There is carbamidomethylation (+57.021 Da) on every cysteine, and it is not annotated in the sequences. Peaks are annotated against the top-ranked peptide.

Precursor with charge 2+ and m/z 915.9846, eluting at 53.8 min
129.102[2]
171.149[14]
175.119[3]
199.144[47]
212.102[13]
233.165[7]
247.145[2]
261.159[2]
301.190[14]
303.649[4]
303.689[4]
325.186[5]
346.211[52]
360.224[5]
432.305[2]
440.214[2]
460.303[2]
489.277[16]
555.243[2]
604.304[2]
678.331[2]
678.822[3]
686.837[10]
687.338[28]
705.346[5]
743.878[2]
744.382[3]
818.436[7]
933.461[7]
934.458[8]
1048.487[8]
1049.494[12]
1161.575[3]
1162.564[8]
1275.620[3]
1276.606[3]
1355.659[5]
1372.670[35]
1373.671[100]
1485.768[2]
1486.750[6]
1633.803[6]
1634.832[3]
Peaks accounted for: a2+ at 171.149, y1+ at 175.119, b2+ at 199.144, internal PN at 212.102, internal FL-CO at 233.165, internal VF at 247.145, internal FL at 261.159, internal LPN at 325.186, b3+ at 346.211, internal PNLD at 440.214, y4+ at 489.277, internal PNLDD at 555.243, y5+ at 604.304, y12++ at 686.837, y6-H2O+ at 687.338, y6+ at 705.346, y7+ at 818.436, y8+ at 933.461, y8+ isotope at 934.458, y9+ at 1048.487, y10+ at 1161.575, y11+ at 1275.620, y12+ at 1372.670
Suggested sequence: VVFLPNLDDLTDSINR - firm, 99%
Modifications: none | Formula: C81H131N21O27 | Intensity explained: 60% | Bond coverage: 12 of 15 | Observed mass: 1829.955 Da | Order not fixed by the main ion series: S13-N15

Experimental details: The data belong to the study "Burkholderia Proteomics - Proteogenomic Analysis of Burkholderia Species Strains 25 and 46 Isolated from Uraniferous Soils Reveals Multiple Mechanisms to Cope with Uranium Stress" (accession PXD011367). Sample species: Burkholderia sp. H5.7(2011). Sample details: strain: SRS-46; genome: SAMN08567954; material: cells; treatment: uranyl nitrate; dose: 1000 µM uranium; time: 1 day; medium: 4 M medium with 0.04% yeast extract. The proteins underwent trypsin digestion. Spectra were acquired on Q Exactive.